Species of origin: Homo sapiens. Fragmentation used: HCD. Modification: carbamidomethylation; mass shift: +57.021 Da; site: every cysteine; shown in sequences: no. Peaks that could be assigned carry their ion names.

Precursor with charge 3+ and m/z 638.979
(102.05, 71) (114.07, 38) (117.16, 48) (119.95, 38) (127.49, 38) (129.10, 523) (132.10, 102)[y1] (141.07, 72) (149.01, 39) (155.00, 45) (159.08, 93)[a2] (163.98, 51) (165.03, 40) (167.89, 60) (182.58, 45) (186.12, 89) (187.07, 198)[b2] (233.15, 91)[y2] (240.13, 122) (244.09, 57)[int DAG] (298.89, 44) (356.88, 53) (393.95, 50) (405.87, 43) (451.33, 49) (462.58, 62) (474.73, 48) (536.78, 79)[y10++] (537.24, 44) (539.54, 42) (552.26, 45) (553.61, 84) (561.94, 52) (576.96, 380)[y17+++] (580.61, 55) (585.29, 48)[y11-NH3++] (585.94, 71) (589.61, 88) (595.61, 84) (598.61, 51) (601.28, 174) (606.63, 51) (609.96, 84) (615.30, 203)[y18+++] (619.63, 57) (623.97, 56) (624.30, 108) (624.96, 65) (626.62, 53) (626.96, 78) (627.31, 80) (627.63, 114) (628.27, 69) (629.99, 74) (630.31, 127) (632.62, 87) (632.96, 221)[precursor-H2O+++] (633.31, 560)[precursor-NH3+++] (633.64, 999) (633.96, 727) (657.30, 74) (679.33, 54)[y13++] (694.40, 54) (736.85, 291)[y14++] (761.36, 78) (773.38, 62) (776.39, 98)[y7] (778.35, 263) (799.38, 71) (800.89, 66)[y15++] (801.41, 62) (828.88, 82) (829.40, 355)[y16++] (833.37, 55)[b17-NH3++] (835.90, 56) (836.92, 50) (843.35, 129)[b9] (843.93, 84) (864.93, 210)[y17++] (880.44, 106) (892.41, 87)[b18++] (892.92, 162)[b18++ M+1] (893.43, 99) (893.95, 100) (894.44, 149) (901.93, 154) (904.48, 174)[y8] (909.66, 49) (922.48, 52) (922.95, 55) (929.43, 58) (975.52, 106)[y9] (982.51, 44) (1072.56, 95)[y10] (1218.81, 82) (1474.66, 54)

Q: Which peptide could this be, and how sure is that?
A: ADAGKDGNNPAKNRDASTL [0.99]